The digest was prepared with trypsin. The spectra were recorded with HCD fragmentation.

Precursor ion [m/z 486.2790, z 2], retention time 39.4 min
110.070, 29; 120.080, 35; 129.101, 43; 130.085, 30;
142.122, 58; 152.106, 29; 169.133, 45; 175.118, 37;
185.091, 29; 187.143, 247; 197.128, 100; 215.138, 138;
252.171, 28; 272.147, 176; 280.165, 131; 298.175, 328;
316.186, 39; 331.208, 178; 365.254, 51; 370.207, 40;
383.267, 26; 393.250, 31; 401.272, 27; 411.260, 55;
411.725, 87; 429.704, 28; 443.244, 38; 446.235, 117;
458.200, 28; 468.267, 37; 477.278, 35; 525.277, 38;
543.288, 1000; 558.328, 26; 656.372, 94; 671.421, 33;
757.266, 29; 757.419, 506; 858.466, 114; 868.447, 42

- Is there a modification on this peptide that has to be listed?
  Yes. Modification list: deamidation on N6.

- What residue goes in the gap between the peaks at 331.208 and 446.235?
  Spacing 115.027 -> asparagine (N) with deamidation, residue mass 115.027.

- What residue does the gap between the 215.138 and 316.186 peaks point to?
  A residue mass of 101.048, that of threonine (T), matches the observed gap of 101.048.

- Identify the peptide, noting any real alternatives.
  LTTLPN(+0.98)GVR, 99%

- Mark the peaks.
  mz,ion
175.118,y1
187.143,a2
197.128,b2-H2O
215.138,b2
272.147,y5++
298.175,b3-H2O
316.186,b3
331.208,y3
370.207,y7-H2O++
411.260,b4-H2O
446.235,y4
477.278,parent-H2O++
543.288,y5
656.372,y6
757.419,y7
858.466,y8